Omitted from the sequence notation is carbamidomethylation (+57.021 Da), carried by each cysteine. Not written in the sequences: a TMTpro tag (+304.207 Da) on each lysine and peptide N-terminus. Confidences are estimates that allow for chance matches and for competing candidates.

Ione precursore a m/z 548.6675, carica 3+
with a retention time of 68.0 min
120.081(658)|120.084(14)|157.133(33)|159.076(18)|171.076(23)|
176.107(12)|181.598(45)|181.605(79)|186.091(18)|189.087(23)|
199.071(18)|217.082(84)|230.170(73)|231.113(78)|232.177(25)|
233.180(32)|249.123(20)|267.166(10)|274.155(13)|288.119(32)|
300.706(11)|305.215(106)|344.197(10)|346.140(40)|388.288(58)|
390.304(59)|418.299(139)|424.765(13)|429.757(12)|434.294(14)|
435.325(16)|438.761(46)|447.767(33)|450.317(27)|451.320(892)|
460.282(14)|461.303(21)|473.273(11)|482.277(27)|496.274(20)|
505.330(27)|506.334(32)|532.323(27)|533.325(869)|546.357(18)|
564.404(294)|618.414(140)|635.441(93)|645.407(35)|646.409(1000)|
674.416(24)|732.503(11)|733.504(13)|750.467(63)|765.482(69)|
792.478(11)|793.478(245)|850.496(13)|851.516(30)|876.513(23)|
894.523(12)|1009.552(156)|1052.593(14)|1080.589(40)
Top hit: IDLFTDAIK
Confidence: almost certain
Other candidates: nothing close
PTMs: only the fixed ones; Elemental formula: C64[13C]14H128N12[15N]4O21; Cleavages seen: 8 of 8; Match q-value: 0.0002; Protein match: Hsc70-interacting protein (St13, Q99L47); Observed mass: 1642.981 Da; Cleavage: one end was not made by the enzyme; Residues the ladder does not order: none
Matched peaks: 451.32 (y1), 564.40 (y2), 635.44 (y3), 750.47 (y4), 851.52 (y5), 418.30 (b1), 533.33 (b2), 646.41 (b3), 793.48 (b4), 894.52 (b5), 1009.55 (b6), 1080.59 (b7), 434.29 (y1-NH3), 876.51 (b5-H2O), 390.30 (a1), 505.33 (a2), 618.41 (a3), 765.48 (a4), 1052.59 (a7), 189.09 (int TD-CO), 199.07 (int TD-H2O), 217.08 (int TD), 231.11 (int FT-H2O), 249.12 (int FT), 288.12 (int TDA), 120.08 (Imm-F), 305.22 (tag ion)

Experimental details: Sample origin: Mus musculus. Sample conditions: multiplex: pooled TMTpro-16plex channels of mixed experimental conditions. Protein digestion was performed with trypsin. Instrument: Orbitrap Eclipse; fragmentation: HCD.